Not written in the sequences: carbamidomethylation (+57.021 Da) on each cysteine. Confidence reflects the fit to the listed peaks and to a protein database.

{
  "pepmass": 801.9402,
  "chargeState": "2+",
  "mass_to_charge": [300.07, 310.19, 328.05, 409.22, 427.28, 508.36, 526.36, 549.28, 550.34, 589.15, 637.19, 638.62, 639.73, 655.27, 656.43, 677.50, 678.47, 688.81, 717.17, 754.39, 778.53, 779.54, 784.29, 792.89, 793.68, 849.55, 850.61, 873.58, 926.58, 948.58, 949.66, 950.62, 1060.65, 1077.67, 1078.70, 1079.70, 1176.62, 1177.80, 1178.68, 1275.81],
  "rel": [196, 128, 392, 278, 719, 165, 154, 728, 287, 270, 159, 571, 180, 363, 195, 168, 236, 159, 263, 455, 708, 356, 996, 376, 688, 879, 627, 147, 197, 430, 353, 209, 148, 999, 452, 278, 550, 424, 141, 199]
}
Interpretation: (ac)-EGVVVEVATKPAAYK
Chance of being right: 85%
Alternative assignments: none found
PTMs: acetylation on the N-terminus | Theoretical neutral mass: 1601.8665 Da | Matched intensity: 72% | Taxon: Homo sapiens
Peak identities:
1077.67  y10
849.55  y8
549.28  y5
427.28  b4
778.53  y7
638.62  y12^2+
1176.62  y11
754.39  b7
1078.70  y10 13C
948.58  y9
1177.80  y11 13C
328.05  b3
792.89  p-H2O^2+
655.27  b6
779.54  y7 13C
550.34  y5 13C
409.22  b4-H2O
589.15  y11^2+
1275.81  y12
926.58  b9
300.07  a3
656.43  b6 13C
677.50  y6
508.36  b5-H2O
637.19  b6-H2O
526.36  b5
1060.65  y10-NH3
310.19  y2 or b3-H2O

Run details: Sample from Homo sapiens. Conditions of this sample: strain: MCF-7; material: cells; extract: immunoprecipitate, in-gel trypsin digest. The enzyme used for digestion was trypsin. Fragments were measured at unit resolution, so match them within 0.5 m/z.